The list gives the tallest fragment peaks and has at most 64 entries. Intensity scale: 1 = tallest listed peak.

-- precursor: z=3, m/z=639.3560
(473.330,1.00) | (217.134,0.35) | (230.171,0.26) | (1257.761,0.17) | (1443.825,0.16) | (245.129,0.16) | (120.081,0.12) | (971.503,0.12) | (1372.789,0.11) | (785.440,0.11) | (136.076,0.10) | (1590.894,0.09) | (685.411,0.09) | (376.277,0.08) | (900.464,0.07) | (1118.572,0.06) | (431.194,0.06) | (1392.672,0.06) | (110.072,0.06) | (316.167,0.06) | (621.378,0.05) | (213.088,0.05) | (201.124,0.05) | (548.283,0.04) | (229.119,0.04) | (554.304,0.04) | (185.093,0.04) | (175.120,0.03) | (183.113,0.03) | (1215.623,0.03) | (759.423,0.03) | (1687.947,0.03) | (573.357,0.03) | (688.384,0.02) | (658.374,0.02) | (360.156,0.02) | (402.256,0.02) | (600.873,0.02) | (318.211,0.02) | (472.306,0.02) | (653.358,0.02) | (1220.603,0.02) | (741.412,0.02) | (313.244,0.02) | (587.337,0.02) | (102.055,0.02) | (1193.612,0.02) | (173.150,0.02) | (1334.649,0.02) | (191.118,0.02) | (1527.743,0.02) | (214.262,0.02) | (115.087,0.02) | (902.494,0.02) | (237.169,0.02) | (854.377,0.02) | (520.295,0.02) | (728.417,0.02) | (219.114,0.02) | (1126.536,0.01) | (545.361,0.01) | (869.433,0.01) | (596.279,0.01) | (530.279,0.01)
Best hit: LDPFADGGK[TMT6plex]TPDPK[TMT6plex]
Est. probability: 99%
Formula: C81[13C]8H140N18[15N]2O26; Cleavages seen: 9 of 13; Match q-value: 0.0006; Protein match: Splicing factor 3B subunit 1 (SF3B1, O75533); Protein's organism: Homo sapiens; Stretches of unproven order: L1-D2, G8-T10, P11-D12
Fragment assignments: 120.081 is imm F, 185.093 is DP-CO internal, 191.118 is FA-CO internal, 201.124 is a2+, 213.088 is DP internal, 217.134 is PF-CO internal, 219.114 is FA internal, 229.119 is b2+, 230.171 is tag ion, 237.169 is y2++, 245.129 is PF internal, 316.167 is PFA internal, 360.156 is DPF internal, 376.277 is y1+, 431.194 is DPFA internal, 472.306 is GGK[TMT6plex] internal, 473.330 is y2+, 573.357 is GGK[TMT6plex]T internal, 587.337 is DGGK[TMT6plex] internal, 600.873 is y7++, 685.411 is y4+, 1257.761 is y8+, 1372.789 is y9+, 1443.825 is y10+, 1590.894 is y11+, 1687.947 is y12+

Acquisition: Organism: Homo sapiens. Recorded for this sample: strain: iPSC line with NKX2-1 GFP and SFTPC tdTomato reporters; material: iPSC-derived alveolar epithelial type 2 cells; genotype: doxycycline-inducible KRAS G12D in AAVS1; extract: whole proteome; tmt mix: doxycycline vs vehicle. Digestion enzyme: trypsin. Which instrument? Q Exactive HF-X. Processing: isotope clusters collapsed and converted to charge 1; other peaks left as measured.